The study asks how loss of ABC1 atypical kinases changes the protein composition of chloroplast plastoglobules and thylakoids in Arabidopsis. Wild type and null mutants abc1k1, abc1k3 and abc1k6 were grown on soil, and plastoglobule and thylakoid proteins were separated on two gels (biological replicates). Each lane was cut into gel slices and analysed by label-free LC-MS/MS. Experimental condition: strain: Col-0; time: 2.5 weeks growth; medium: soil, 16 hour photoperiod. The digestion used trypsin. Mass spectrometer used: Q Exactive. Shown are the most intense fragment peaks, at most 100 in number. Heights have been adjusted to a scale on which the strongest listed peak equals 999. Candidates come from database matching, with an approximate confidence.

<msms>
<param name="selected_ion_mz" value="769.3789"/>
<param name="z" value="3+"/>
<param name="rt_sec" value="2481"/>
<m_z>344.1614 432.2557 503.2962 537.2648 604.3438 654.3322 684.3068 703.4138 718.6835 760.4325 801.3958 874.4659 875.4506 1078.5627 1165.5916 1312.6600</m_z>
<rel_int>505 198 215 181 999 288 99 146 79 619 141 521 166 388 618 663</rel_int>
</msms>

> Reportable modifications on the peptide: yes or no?
Yes, modified as follows: cyclisation to pyroglutamate on the N-terminus and oxidation on M7.

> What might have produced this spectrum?
1) [-17.0265]-QTGAPVM[+15.9949]PNVFSGFNGVTASVAR (confidence 99%)

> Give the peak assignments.
y4 (432.26), y5 (503.30), y6 (604.34), y7 (703.41), y8 (760.43), y9 (874.47), y11 (1078.56), y12 (1165.59), y13 (1312.66), b6 (537.26), b7 (684.31), PVM[+15.9949] internal (344.16)

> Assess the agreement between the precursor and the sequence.
Computed m/z 769.3793, giving -0.5 ppm error.

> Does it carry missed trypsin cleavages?
None were missed.

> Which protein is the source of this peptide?
Probable carotenoid cleavage dioxygenase 4, chloroplastic (CCD4, O49675), residues 193 to 215; number of other genes with the same peptide: 4.

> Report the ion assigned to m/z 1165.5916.
Assignment for m/z 1165.5916: y12, i.e. the last 12 residues (SGFNGVTASVAR), charge 1+.